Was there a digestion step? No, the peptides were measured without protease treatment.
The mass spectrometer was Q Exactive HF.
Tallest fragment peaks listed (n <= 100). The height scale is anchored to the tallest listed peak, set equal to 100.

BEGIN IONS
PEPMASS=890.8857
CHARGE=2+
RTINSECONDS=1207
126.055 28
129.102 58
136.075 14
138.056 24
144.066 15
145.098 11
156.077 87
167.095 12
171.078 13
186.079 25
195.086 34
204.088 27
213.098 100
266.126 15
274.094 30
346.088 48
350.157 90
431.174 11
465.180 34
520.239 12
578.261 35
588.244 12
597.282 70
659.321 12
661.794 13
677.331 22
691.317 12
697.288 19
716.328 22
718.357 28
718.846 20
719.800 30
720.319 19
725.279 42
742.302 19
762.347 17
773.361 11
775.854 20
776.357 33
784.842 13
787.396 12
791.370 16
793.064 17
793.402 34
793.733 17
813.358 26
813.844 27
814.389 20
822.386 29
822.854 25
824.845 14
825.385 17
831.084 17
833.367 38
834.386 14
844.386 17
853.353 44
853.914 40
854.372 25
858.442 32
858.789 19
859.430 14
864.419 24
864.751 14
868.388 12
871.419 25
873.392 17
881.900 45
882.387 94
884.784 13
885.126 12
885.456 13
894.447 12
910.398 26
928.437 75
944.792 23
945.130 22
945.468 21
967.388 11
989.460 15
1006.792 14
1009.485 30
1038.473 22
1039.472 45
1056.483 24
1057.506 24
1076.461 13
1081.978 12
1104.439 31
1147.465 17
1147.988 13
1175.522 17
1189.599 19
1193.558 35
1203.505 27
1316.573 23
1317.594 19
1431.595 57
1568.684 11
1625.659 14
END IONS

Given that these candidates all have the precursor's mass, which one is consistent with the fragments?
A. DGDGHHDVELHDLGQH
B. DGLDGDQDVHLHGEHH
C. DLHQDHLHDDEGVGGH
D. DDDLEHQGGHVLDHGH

Candidate D. Matched b and y ions stand at 4 for A, 3 for B, 6 for C and 26 for D.

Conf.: high
Fragment matches:
y1	156.077
y2-H2O	195.086
y2	213.098
HQ internal	266.126
b3	346.088
y3	350.157
y4	465.180
y10-NH3^2+	520.239
y5	578.261
y11^2+	597.282
y6-H2O	659.321
y12^2+	661.794
y6	677.331
y13^2+	718.357
b6	725.279
y14^2+	775.854
y14^2+ M+1	776.357
b14^2+	784.842
b15^2+	813.358
y7	814.389
y15-NH3^2+	824.845
y15^2+	833.367
y8	871.419
p-NH3^2+	882.387
y9	928.437
b9	967.388
y10-H2O	1038.473
y10-NH3	1039.472
y10	1056.483
b10	1104.439
y11-H2O	1175.522
y11	1193.558
b11	1203.505
b12	1316.573
b13	1431.595
b14	1568.684